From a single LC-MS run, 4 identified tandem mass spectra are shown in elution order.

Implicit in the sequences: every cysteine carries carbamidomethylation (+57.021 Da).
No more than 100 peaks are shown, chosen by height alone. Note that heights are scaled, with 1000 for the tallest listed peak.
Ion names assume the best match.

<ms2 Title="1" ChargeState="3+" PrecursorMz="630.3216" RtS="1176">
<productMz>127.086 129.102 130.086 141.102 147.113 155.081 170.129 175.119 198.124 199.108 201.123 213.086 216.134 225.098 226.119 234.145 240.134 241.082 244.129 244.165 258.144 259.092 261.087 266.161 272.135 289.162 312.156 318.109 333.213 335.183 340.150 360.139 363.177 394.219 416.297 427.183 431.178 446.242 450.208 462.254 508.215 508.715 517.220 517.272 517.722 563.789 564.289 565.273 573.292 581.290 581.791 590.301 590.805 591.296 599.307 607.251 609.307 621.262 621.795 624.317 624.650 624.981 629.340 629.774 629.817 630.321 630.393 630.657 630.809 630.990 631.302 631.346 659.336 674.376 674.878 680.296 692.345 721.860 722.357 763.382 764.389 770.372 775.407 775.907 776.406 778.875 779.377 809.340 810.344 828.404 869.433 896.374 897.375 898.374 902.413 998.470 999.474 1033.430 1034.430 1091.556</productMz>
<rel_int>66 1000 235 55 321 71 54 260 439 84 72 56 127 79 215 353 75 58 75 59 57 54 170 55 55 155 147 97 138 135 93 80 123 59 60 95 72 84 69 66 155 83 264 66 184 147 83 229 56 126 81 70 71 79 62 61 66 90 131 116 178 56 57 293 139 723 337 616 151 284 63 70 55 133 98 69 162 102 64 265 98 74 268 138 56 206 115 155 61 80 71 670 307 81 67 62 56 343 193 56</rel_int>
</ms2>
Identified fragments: y1-H2O at 129.10, y1-NH3 at 130.09, y1 at 147.11, y2-H2O at 216.13, y2 at 234.15, a3 at 312.16, y3 at 333.21, b3 at 340.15, TEE internal at 360.14, b4 at 427.18, DISD internal at 431.18, y8^2 at 446.24, y4 at 462.25, y14^3 at 517.27, b10^2 at 563.79, b10^2 iso1 at 564.29, y5-H2O at 573.29, b11-H2O^2 at 590.30, b11-H2O^2 iso1 at 590.81, y5 at 591.30, b11^2 at 599.31, precursor-H2O^3 at 624.32, precursor-NH3^3 at 624.65, precursor-NH3^3 iso1 at 624.98, precursor^3 at 630.32, precursor^3 iso1 at 630.66, precursor^3 iso2 at 630.99, y12^2 at 674.38, y12^2 iso1 at 674.88, y6 at 692.35, y7 at 763.38, y7 iso1 at 764.39, y14^2 at 775.41, y14^2 iso1 at 775.91, y14^2 iso2 at 776.41, b14^2 at 778.88, b14^2 iso1 at 779.38, b15^2 at 828.40, b8 at 869.43, b9 at 998.47, b9 iso1 at 999.47, y10 at 1091.56
Proposed peptide: [Gln->pyro-Glu]-QDISDKKAEKATEEVSK
Reliability: confident
Also possible: n/a

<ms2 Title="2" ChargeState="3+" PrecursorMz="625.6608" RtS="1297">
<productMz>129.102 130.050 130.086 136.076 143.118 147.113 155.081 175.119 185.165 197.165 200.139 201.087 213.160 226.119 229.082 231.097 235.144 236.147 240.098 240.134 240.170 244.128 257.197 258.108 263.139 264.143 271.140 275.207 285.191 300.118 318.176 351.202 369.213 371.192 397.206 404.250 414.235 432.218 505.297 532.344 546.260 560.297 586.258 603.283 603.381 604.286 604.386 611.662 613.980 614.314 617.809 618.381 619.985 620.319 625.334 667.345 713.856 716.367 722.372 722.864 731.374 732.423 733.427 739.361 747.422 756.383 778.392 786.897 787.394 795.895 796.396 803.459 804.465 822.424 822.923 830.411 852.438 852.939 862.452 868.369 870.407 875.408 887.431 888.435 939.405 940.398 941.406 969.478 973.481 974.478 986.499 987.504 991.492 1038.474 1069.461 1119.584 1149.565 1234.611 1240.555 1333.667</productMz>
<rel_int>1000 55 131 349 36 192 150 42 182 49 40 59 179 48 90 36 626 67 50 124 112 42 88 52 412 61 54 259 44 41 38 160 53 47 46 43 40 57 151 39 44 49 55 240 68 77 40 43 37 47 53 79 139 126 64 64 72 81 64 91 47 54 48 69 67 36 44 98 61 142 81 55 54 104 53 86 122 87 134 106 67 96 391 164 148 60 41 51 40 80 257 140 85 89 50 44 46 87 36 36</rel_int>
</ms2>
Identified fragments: y1-H2O at 129.10, y1-NH3 at 130.09, y1 at 147.11, a2 at 257.20, b4-NH3^2 at 263.14, y2 at 275.21, b2 at 285.19, IEQ internal at 371.19, b3-NH3 at 397.21, y3 at 404.25, b3 at 414.24, y4 at 505.30, y9^2 at 560.30, y10^2 at 617.81, y5 at 618.38, precursor-NH3^3 at 619.99, precursor-NH3^3 iso1 at 620.32, y11^2 at 667.35, y12-H2O^2 at 722.37, y12-NH3^2 at 722.86, y12^2 at 731.37, b6-NH3 at 739.36, y6 at 747.42, b6 at 756.38, y13-H2O^2 at 786.90, y13-H2O^2 iso1 at 787.39, y13^2 at 795.90, y13^2 iso1 at 796.40, y14^2 at 852.44, y14^2 iso1 at 852.94, y7 at 862.45, y8-H2O at 973.48, y8 at 991.49, y9 at 1119.58, y10 at 1234.61
Proposed peptide: [Carbamyl]-KIEQVDKEDEITEKK
Reliability: confident
Also possible: n/a

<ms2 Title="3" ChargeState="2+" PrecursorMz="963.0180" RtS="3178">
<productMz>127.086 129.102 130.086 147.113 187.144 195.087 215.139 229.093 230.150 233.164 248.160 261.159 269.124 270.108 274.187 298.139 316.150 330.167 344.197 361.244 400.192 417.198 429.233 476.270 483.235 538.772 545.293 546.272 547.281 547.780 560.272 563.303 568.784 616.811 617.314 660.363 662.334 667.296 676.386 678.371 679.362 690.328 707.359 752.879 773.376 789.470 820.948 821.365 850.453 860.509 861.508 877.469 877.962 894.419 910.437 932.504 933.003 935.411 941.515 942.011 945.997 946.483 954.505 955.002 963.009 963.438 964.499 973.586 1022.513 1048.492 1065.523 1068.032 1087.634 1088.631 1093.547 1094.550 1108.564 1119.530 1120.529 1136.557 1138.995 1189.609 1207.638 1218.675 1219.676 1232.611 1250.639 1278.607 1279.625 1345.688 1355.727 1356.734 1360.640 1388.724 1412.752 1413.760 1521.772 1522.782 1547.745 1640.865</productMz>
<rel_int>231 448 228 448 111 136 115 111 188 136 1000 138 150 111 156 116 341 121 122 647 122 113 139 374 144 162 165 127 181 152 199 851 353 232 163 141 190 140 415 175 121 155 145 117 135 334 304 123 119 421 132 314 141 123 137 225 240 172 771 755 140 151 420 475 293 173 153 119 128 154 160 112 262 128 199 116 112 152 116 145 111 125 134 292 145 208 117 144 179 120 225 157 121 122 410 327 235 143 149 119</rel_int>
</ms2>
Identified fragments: y1-H2O at 129.10, y1-NH3 at 130.09, y1 at 147.11, LT-CO internal at 187.14, GH internal at 195.09, LT internal at 215.14, NGG internal at 229.09, y2-H2O at 230.15, y2 at 248.16, b2-NH3 at 269.12, LSD-H2O internal at 298.14, LSD internal at 316.15, DLT internal at 330.17, y3 at 361.24, b4 at 400.19, SDLT internal at 417.20, LLSD internal at 429.23, y4 at 476.27, y5-H2O at 545.29, y5-NH3 at 546.27, b11-NH3^2 at 560.27, y5 at 563.30, b11^2 at 568.78, b12-NH3^2 at 616.81, b12-NH3^2 iso1 at 617.31, y6 at 676.39, y12^2 at 678.37, a7 at 679.36, b7-NH3 at 690.33, b7 at 707.36, y7 at 789.47, b8-NH3 at 821.37, y8 at 860.51, y8 iso1 at 861.51, y17^2 at 877.47, b9-NH3 at 935.41, precursor-NH3^2 at 954.51, precursor-NH3^2 iso1 at 955.00, y9 at 973.59, b10-NH3 at 1048.49, b10 at 1065.52, y10 at 1087.63, y10 iso1 at 1088.63, a11 at 1108.56, b11-NH3 at 1119.53, b11-NH3 iso1 at 1120.53, b11 at 1136.56, y11 at 1218.68, y11 iso1 at 1219.68, b12-NH3 at 1232.61, y12 at 1355.73, y12 iso1 at 1356.73, y13 at 1412.75, y13 iso1 at 1413.76
Proposed peptide: [Carbamyl]-KNGGLGHMNIALLSDLTK
Reliability: confident
Also possible: n/a

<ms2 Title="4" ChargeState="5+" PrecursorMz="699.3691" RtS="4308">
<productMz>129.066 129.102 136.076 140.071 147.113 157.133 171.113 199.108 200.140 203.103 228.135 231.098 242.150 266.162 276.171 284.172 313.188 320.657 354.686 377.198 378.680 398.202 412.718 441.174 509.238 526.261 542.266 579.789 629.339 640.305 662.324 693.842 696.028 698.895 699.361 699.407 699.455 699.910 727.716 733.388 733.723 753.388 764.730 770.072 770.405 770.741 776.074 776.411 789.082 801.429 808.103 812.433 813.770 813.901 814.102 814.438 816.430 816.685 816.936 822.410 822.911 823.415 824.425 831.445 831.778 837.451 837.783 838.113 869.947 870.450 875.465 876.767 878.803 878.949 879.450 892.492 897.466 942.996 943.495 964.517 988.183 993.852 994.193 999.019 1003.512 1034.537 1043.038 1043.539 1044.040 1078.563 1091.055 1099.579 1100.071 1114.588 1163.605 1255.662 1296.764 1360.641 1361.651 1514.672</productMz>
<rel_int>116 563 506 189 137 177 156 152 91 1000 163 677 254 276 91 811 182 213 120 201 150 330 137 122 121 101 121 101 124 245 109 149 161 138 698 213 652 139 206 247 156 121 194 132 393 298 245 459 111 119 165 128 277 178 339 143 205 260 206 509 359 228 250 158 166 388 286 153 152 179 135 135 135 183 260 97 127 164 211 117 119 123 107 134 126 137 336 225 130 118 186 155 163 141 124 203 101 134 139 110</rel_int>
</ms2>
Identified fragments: y1-H2O at 129.10, y1 at 147.11, a2 at 203.10, b2 at 231.10, y2-H2O at 266.16, y2 at 284.17, ALQ internal at 313.19, PTAQ internal at 398.20, PTAQQ internal at 526.26, y9^2 at 579.79, PTAQQN internal at 640.31, y11^2 at 693.84, precursor^5 at 699.36, y19^3 at 733.39, y19^3 iso1 at 733.72, y20^3 at 776.07, y20^3 iso1 at 776.41, y6 at 801.43, y21^3 at 813.77, y14-NH3^2 at 813.90, y21^3 iso1 at 814.10, y21^3 iso2 at 814.44, y14^2 at 822.41, y14^2 iso1 at 822.91, y14^2 iso2 at 823.42, y22^3 at 837.45, y22^3 iso1 at 837.78, y22^3 iso2 at 838.11, y15-H2O^2 at 869.95, y15-NH3^2 at 870.45, y15^2 at 878.95, y15^2 iso1 at 879.45, y16^2 at 943.00, y16^2 iso1 at 943.50, y17-NH3^2 at 999.02, y18-NH3^2 at 1034.54, y18^2 at 1043.04, y18^2 iso1 at 1043.54, y18^2 iso2 at 1044.04, y19-NH3^2 at 1091.06, y19^2 at 1099.58, y20^2 at 1163.61, y22^2 at 1255.66
Proposed peptide: TEPTAQQNLALQLAEKLGSLVENNERVFDHK
Reliability: confident
Also possible: n/a

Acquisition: The biological material was derived from Homo sapiens. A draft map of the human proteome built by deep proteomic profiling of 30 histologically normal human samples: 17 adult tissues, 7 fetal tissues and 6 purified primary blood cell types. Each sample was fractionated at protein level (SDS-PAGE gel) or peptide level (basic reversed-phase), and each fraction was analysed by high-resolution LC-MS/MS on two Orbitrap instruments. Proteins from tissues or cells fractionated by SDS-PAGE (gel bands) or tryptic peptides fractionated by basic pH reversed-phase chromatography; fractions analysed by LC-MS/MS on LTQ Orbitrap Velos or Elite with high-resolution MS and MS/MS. Recorded for this sample: clinical group: histologically normal; time: fetal; material: testis; extract: basic reversed-phase peptide fractionation; method: basic reversed-phase fractionation, LTQ Orbitrap Elite; fraction: 01. The sample was digested using trypsin. Precursor fragmentation: HCD.